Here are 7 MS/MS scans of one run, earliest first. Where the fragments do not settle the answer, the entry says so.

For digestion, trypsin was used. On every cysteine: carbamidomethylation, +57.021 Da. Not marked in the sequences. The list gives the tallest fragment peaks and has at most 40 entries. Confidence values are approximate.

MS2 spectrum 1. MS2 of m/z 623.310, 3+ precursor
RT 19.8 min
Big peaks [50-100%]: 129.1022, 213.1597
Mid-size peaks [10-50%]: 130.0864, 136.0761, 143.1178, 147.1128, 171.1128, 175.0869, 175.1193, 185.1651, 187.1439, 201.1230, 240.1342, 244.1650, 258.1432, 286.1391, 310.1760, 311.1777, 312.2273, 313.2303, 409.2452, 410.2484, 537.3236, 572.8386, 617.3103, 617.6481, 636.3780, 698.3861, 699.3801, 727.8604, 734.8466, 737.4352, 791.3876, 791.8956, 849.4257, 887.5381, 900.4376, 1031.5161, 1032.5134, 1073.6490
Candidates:
1. GEVITAKDKEYEAEER isolated at M+1 (prob. 45%)
Precursor neutral mass: 1866.908 Da (M+1 peak)
Annotation: y1 (175.12), y12++ (734.85), y13++ (791.39), b3 (286.14), a3 (258.14), parent-NH3+++ (617.31), imm(Y) (136.08), parent-NH3+++ iso1 (617.65), y13++ iso1 (791.90)

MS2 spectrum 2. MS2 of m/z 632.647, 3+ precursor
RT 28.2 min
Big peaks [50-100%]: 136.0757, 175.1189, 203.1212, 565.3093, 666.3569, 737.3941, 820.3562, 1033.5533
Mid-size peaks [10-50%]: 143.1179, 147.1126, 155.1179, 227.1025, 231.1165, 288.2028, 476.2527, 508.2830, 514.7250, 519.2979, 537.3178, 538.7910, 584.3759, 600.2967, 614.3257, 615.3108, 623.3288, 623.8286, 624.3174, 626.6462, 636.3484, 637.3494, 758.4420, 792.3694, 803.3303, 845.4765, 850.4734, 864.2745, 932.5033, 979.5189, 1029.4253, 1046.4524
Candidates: no reliable match
Precursor neutral mass: 1894.919 Da

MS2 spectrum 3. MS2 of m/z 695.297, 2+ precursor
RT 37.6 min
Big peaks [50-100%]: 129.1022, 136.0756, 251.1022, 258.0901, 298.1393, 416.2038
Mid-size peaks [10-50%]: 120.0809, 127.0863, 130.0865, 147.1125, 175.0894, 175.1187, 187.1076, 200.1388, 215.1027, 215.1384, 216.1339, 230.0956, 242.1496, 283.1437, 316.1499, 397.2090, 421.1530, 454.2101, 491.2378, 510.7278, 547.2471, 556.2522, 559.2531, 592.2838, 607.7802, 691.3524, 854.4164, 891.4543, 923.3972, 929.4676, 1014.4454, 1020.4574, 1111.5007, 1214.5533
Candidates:
1. DYPCYVTGW[Oxidation]GR (prob. 70%)
Precursor neutral mass: 1388.579 Da
Annotation: y1 (175.12), y4 (491.24), y5 (592.28), y6 (691.35), y7 (854.42), y8 (1014.45), y9 (1111.50), y9++ (556.25), y3-H2O (416.20), y9-H2O++ (547.25), a2 (251.10), int. YPC (421.15), imm(Y) (136.08)

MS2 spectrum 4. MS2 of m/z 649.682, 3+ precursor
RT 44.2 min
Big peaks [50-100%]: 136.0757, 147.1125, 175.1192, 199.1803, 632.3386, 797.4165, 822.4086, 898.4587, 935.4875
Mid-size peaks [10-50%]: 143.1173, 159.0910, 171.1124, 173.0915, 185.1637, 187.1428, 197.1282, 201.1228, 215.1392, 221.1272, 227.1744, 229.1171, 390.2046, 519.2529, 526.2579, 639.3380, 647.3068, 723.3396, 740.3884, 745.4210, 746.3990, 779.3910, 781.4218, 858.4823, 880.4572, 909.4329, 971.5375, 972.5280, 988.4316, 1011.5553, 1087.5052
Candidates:
1. TLHAGDQVLLTGTIYTSR isolated at M+1 (prob. 99%)
Modifications: none; Molecular formula: C85H140N24O28; Precursor neutral mass: 1946.024 Da (M+1 peak); Order taken from the database: T1-L2, H3-Q7, Y15-S17
Annotation: y1 (175.12), y4 (526.26), y5 (639.34), y6 (740.39), y7 (797.42), y8 (898.46), y9 (1011.56), b2 (215.14), b7 (723.34), b8 (822.41), b9 (935.49), y7-H2O (779.39), y7-H2O++ (390.20), y8-H2O (880.46), b2-H2O (197.13), a2 (187.14), int. LL-CO (199.18), int. LL (227.17), imm(Y) (136.08)

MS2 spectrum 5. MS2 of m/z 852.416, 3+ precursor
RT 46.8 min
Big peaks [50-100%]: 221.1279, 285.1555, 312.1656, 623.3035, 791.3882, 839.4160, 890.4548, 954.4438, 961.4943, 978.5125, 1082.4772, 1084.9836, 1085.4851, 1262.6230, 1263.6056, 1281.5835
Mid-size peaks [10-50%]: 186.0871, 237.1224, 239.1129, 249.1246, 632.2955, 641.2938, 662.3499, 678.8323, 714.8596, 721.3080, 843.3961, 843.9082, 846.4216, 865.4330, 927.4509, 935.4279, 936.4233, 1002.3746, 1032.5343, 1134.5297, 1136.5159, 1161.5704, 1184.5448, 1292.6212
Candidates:
1. TFDDVKFDNPLTEAAVEDQKSGK isolated at M+1 (prob. 90%)
Modifications: none; Molecular formula: C111H172N28O41; Precursor neutral mass: 2554.226 Da (M+1 peak); Order taken from the database: T1-F2, D3-N9, P10-L11, D18-K23
Annotation: y6 (662.35), y7 (791.39), y8 (890.45), y9 (961.49), y10 (1032.53), y11 (1161.57), y12 (1262.62), b2 (249.12), b9 (1082.48), b11 (1292.62), y12-NH3++ (623.30), a2 (221.13), parent-NH3+++ (846.42)

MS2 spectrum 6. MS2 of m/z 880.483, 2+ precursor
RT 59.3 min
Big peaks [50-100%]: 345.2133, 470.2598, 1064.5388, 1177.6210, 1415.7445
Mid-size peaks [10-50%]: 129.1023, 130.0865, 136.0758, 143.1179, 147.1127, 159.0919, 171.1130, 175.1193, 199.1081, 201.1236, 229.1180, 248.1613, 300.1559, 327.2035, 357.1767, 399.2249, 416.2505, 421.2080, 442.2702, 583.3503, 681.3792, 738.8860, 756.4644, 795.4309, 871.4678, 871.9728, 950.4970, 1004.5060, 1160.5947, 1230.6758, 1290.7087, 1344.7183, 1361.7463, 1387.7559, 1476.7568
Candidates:
1. GIIDAILNGDILNAPTK with a sodium ion in place of a proton (+21.982 Da); the site is not settled (prob. 90%)
Precursor neutral mass: 1758.951 Da
Annotation: y1 (147.11), y2 (248.16), y3 (345.21), y4 (416.25), y7 (756.46), y9 (950.50), y10 (1064.54), y11 (1177.62), y12 (1290.71), y13 (1361.75), y13++ (681.38), y14 (1476.76), y14++ (738.89), y15++ (795.43), b2 (171.11), b4 (399.22), b5 (470.26), b6 (583.35), b10 (1004.51), b12 (1230.68), b13 (1344.72), b14 (1415.74), y1-H2O (129.10), y1-NH3 (130.09), y3-H2O (327.20), y11-NH3 (1160.59), a2 (143.12), a5 (442.27), a14 (1387.76), parent-NH3++ (871.97), int. PT (199.11), int. ID-CO (201.12), int. ID (229.12), int. IDA (300.16), int. GD[Cation:Na]IL (421.21)

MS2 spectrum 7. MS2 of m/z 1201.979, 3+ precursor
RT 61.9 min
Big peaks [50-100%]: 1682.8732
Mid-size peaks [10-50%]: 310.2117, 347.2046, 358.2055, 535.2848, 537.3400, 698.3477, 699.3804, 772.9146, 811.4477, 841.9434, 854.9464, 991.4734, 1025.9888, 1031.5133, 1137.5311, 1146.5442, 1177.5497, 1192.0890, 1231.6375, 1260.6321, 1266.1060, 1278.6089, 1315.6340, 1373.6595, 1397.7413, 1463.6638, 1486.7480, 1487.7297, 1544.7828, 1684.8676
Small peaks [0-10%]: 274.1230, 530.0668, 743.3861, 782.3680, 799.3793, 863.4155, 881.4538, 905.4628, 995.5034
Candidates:
1. EIQVTELLDKLDFYVLPVLNIDGYIYTWTK isolated at M+2 (prob. 90%)
Modifications: none; Molecular formula: C172H261N35O49; Precursor neutral mass: 3602.915 Da (M+2 peak); Order taken from the database: E1-D12, Y14-L16, P17-V18, N20-I21, G23-Y24, T27-K30
Annotation: y4 (535.28), y5 (698.35), y6 (811.45), y8 (1031.51), y9 (1146.54), y11 (1373.66), y12 (1486.75), y14 (1682.87), y14++ (841.94), b12 (1397.74), b12++ (699.38), b13++ (772.91), int. VLP (310.21), int. PVLNI (537.34)